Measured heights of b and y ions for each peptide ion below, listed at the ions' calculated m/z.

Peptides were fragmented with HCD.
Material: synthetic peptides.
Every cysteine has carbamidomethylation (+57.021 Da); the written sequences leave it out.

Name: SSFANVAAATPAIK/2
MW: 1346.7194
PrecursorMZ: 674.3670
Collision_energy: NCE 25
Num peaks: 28
147.113 3 y1
175.071 2 b2
260.197 2 y2
322.140 11 b3
331.234 1 y3
393.177 9 b4
421.261 1 y9^2+
428.287 22 y4
478.282 1 y10^2+
507.220 8 b5
513.801 1 y11^2+
529.334 12 y5
587.335 3 y12^2+
600.372 17 y6
606.288 22 b6
630.851 1 y13^2+
671.409 35 y7
677.325 4 b7
742.446 100 y8
748.362 3 b8
819.400 2 b9
841.514 18 y9
920.447 2 b10
955.557 23 y10
1026.594 12 y11
1088.537 1 b12
1173.663 2 y12
1201.621 1 b13

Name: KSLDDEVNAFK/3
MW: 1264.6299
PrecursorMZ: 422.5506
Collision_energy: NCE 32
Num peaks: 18
147.113 36 y1
183.113 10 y3^2+
216.134 5 b2
240.134 3 y4^2+
289.668 1 y5^2+
294.181 57 y2
329.218 14 b3
344.661 2 b6^2+
365.218 28 y3
444.245 27 b4
479.261 100 y4
559.272 48 b5
578.330 30 y5
688.315 46 b6
707.372 3 y6
787.383 3 b7
822.399 1 y7
901.426 2 b8

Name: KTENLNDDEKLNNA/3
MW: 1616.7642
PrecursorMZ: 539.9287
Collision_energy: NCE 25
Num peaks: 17
204.098 17 y2
318.141 17 y3
350.685 25 b6^2+
359.193 22 b3
408.198 28 b7^2+
473.235 87 b4
559.320 23 y5
573.275 57 y10^2+
586.320 100 b5
650.823 32 b11^2+
688.362 78 y6
700.362 39 b6
707.844 93 b12^2+
764.866 98 b13^2+
803.389 20 y7
815.389 16 b7
918.416 34 y8

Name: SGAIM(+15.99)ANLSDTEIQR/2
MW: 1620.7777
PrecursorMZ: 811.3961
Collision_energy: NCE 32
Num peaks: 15
145.061 11 b2
175.119 15 y1
216.098 52 b3
303.178 17 y2
329.182 18 b4
416.262 14 y3
476.217 7 b5
545.304 7 y4
646.352 37 y5
761.379 24 y6
848.411 90 y7
961.495 42 y8
1075.538 65 y9
1146.575 100 y10
1293.610 35 y11

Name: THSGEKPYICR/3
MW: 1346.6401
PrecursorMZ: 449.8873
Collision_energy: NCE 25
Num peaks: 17
175.119 1 y1
239.114 38 b2
320.656 1 b6^2+
326.146 6 b3
335.150 4 y2
354.679 35 y5^2+
369.182 5 b7^2+
418.726 5 y6^2+
448.234 11 y3
450.714 2 b8^2+
511.758 12 y8^2+
512.210 6 b5
555.274 100 y9^2+
611.297 12 y4
623.803 3 y10^2+
640.305 7 b6
708.350 33 y5

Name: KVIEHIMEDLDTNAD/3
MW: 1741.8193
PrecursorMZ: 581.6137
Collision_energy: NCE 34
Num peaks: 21
134.045 76 y1
205.082 41 y2
228.171 8 b2
304.182 4 b5^2+
341.255 10 b3
360.724 6 b6^2+
426.244 7 b7^2+
470.297 5 b4
490.765 13 b8^2+
548.279 100 b9^2+
604.821 34 b10^2+
607.356 20 b5
662.334 73 b11^2+
712.858 15 b12^2+
720.440 22 b6
769.880 7 b13^2+
851.481 9 b7
980.523 7 b8
1095.550 11 b9
1208.634 4 b10
1323.661 4 b11